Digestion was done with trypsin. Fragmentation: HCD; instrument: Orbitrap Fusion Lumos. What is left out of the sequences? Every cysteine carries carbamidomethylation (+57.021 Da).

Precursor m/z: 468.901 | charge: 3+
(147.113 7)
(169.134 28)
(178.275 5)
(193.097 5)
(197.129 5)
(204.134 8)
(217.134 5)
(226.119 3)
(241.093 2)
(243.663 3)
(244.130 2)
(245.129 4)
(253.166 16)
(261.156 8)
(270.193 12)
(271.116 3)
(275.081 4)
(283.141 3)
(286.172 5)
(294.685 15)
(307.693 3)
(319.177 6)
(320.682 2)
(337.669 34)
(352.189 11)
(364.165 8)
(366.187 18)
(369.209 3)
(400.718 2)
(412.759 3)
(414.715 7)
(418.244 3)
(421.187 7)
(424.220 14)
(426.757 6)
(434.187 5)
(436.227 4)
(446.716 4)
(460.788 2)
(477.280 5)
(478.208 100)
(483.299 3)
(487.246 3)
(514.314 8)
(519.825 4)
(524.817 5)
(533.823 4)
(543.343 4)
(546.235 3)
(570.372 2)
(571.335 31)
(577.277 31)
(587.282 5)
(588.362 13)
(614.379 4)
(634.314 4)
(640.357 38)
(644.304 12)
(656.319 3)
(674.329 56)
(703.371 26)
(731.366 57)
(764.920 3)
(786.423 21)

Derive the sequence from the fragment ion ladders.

At charge 3+, a precursor m/z of 468.901 gives a neutral mass of 1403.681 Da.

y ladder as read from the C-terminus, with water plus a proton (19.018) as the base:
y1 147.113: +128.095 = K
y2 204.134: +57.021 = G
y3 364.165: +160.031 = C(+57.02)
y4 421.187: +57.022 = G
y5 478.208: +57.021 = G
y6 577.277: +99.069 = V
y7 674.329: +97.052 = P
Mass difference, last y ion to MH+: 730.36 = a gap of unknown composition

b fragments, read from the N-terminus, starting with one proton (1.007):
b2 270.193: +269.186 = maybe L/I + R; order not shown
b4 514.314: +244.121 = maybe F + P, or L/I + M; order not shown
b5 571.335: +57.021 = G
b6 731.366: +160.031 = C(+57.02)

The steps fix [269.186 Da][244.121 Da]GCPVGGCGK, where a mass stands for residues that they leave open.

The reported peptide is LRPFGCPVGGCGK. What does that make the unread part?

LR weighs 269.185, for the gap of 269.186.
PF weighs 244.121, for the gap of 244.121.
Its calculated mass is 1403.680 Da, and the precursor gives 1403.681.

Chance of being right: 0.99
Annotated peaks: {"147.11": "y1+", "204.13": "y2+", "364.17": "y3+", "421.19": "y4+", "478.21": "y5+", "577.28": "y6+", "674.33": "y7+", "337.67": "y7++", "270.19": "b2+", "514.31": "b4+", "571.34": "b5+", "286.17": "b5++", "731.37": "b6+", "366.19": "b6++", "414.72": "b7++", "253.17": "b2-NH3+", "543.34": "a5+", "703.37": "a6+", "169.13": "PV-CO internal", "197.13": "PV internal", "217.13": "PF-CO internal", "245.13": "PF internal", "275.08": "GGC internal"}